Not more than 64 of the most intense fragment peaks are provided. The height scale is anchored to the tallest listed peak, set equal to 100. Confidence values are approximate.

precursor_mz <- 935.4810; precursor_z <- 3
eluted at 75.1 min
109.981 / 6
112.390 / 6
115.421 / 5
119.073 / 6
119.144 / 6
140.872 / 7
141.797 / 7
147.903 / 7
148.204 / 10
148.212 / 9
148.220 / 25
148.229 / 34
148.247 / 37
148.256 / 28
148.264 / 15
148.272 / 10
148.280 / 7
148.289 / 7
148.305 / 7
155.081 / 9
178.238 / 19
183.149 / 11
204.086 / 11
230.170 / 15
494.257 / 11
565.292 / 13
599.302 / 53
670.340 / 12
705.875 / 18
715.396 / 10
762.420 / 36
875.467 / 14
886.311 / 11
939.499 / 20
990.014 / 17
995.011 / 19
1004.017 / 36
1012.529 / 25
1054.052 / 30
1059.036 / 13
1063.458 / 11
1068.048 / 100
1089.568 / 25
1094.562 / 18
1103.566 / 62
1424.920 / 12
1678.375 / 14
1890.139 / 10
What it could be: {"EK(tmt)ENQDRPLALPEQEQAPGPLES": "90%"}
Modified residues: a TMT 6/10/11-plex tag on K2; Chemical formula: C117[13C]4H195N32[15N]O43; Monoisotopic mass: 2803.4191 Da; Matched intensity: 50%; Taxon: Felis catus; Precursor neutral mass: 2803.421 Da; Stretches of unproven order: E1-R7, P8-A10, P12-E13, P18-S23
Peak annotations: 599.30 [y6]; 670.34 [y7]; 565.29 [b7(2+)]; 705.88 [b10(2+)]; 762.42 [b11(2+)]; 875.47 [b13(2+)]; 939.50 [b14(2+)]; 1004.02 [b15(2+)]; 1068.05 [b16(2+)]; 1103.57 [b17(2+)]; 995.01 [b15-H2O(2+)]; 1059.04 [b16-H2O(2+)]; 1094.56 [b17-H2O(2+)]; 155.08 [int. PG]; 494.26 [int. PGPLE]; 230.17 [whole tag]

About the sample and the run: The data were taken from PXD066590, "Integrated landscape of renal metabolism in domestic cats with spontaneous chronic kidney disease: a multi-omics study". Organism of origin: Felis catus. Sample conditions: material: kidney cortex. Enzymatic digestion was performed using trypsin. Spectra from Orbitrap Fusion Lumos.